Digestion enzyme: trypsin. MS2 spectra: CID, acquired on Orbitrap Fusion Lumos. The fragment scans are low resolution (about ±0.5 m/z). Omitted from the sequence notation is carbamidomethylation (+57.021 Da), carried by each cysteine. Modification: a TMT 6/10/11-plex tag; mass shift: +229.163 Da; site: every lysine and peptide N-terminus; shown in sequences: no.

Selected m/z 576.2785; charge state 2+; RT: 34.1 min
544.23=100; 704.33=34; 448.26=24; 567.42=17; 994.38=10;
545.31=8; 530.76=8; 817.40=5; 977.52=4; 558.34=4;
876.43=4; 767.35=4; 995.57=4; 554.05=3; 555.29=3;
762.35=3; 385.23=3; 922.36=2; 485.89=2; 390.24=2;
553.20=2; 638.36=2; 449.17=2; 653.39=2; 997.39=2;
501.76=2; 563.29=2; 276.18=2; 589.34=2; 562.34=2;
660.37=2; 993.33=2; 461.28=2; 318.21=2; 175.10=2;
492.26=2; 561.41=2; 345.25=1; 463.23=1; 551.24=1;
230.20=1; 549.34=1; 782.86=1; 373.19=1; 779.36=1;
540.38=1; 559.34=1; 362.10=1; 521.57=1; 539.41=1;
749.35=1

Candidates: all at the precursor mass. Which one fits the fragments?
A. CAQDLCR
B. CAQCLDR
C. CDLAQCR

Answer A: CAQDLCR. Count the b and y ions that match: 10 for A, 8 for B and 6 for C.

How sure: 0.99
Annotation: 175.10 is y1 | 390.24 is b1 | 448.26 is y3 | 449.17 is y3 isotope | 563.29 is y4 | 567.42 is parent-H2O++ | 704.33 is b4 | 762.35 is y6 | 817.40 is b5 | 977.52 is b6